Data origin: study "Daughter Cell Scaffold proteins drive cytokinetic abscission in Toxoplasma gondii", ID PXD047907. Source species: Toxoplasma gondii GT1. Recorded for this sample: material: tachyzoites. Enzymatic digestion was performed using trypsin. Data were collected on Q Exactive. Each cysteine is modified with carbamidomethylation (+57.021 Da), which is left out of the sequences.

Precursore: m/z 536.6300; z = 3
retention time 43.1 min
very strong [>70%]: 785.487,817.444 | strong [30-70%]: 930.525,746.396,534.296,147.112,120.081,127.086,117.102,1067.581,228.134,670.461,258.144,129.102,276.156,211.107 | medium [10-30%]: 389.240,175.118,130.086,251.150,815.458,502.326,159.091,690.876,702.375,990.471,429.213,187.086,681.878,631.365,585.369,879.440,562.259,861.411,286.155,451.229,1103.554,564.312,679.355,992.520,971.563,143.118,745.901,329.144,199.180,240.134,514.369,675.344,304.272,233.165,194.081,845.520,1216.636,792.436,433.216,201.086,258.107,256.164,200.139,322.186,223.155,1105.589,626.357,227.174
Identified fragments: {"147.112": "y1", "276.156": "y2", "389.240": "y3", "502.326": "y4", "631.365": "y5", "817.444": "y6", "930.525": "y7", "1067.581": "y8", "534.296": "y8++", "626.357": "y10++", "690.876": "y11++", "228.134": "b2", "129.102": "y1-H2O", "130.086": "y1-NH3", "258.144": "y2-H2O", "681.878": "y11-H2O++", "745.901": "y12-H2O++", "746.396": "y12-NH3++", "211.107": "b2-NH3", "200.139": "a2", "199.180": "LL-CO internal", "201.086": "EA internal", "223.155": "IH-CO internal", "227.174": "LL internal", "251.150": "IH internal", "258.107": "QE internal", "322.186": "AIH internal", "329.144": "QEA internal", "429.213": "LWE internal", "451.229": "EAIH internal", "159.091": "W immonium"}
Peptide call: VQEAIHLWELLEK (high)
Mods: none | Molecular formula: C75H118N18O21 | Precursor error: -2.3 ppm | Matched intensity: 54% | Backbone bonds with an ion: 10 of 12 | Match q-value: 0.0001 | Species: Toxoplasma gondii | Precursor neutral mass: 1606.868 Da | Order not fixed by the main ion series: V1-Q2, A4-I5